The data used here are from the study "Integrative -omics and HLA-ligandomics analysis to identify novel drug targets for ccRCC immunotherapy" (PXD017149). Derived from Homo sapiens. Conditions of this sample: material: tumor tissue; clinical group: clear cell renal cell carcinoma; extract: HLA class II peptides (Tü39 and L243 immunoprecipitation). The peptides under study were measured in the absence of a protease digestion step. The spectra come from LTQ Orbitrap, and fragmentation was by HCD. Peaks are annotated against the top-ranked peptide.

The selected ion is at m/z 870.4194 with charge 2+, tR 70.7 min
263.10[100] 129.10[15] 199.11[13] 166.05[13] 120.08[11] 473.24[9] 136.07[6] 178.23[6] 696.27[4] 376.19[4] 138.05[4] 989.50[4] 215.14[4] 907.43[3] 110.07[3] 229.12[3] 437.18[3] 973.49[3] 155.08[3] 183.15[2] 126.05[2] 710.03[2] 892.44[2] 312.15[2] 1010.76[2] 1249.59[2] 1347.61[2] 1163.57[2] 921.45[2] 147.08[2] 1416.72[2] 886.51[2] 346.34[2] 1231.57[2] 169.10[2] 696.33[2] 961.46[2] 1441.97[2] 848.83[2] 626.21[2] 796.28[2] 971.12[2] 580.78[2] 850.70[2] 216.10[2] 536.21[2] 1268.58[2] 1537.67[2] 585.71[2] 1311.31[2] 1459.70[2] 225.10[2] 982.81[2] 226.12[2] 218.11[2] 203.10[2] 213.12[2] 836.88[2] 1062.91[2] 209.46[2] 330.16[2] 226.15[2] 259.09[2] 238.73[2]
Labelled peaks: y(1) at 166.05, y(2) at 263.10, y(3) at 376.19, y(4) at 473.24, b(7) at 907.43, y(2)-CH4SO at 199.11, b(11)-H2O at 1249.59, b(12)-NH3 at 1347.61, b(13)-H2O at 1459.70, internal-AP at 169.10, internal-TT at 203.10, internal-SYW at 437.18, Y immonium at 136.07
Candidate: NDKSYWLSTTAPLPM[+15.9949] (probable)
Mods: oxidation on M15
Molecular formula: C78H118N18O25S
Monoisotopic mass: 1738.8236 Da
Mass error: +0.4 ppm
Cleavages seen: 5 of 14
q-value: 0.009
Order not fixed by the main ion series: N1-L7, S8-A11